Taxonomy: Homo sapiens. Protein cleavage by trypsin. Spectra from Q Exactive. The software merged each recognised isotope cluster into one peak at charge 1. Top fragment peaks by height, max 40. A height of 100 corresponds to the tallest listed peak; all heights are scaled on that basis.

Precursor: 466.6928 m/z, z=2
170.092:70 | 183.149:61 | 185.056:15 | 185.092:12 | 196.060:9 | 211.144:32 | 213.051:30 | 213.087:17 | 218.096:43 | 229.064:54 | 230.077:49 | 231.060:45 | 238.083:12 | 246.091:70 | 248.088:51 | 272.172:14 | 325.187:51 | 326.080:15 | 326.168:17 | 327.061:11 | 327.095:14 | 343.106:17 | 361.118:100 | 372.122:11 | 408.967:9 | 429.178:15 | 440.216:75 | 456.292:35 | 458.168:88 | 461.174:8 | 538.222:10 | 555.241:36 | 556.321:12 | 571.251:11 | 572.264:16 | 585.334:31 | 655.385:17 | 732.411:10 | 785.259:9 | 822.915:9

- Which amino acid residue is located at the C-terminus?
  That is asparagine (N).

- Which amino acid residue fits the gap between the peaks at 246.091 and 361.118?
  The gap is 115.027, which matches aspartate (D), residue mass 115.027.

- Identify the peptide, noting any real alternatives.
  NMDPLNDN
Reliability: 0.98

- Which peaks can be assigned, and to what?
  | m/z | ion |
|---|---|
| 248.09 | y2 +DN |
| 572.26 | y5 +PLN |
| 246.09 | b2 +NM |
| 361.12 | b3 +D |
| 458.17 | b4 +P |
| 571.25 | b5 +L |
| 230.08 | y2-H2O |
| 231.06 | y2-NH3 |
| 555.24 | y5-NH3 |
| 229.06 | b2-NH3 |
| 343.11 | b3-H2O |
| 218.10 | a2 |
| 183.15 | int(PL-CO) |
| 185.09 | int(DP-CO) |
| 211.14 | int(PL) |
| 213.09 | int(DP) |
| 325.19 | int(PLN) |
| 326.17 | int(DPL) |

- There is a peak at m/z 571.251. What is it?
  The peak at m/z 571.251 is b5: the first 5 residues (NMDPL), charge 1+.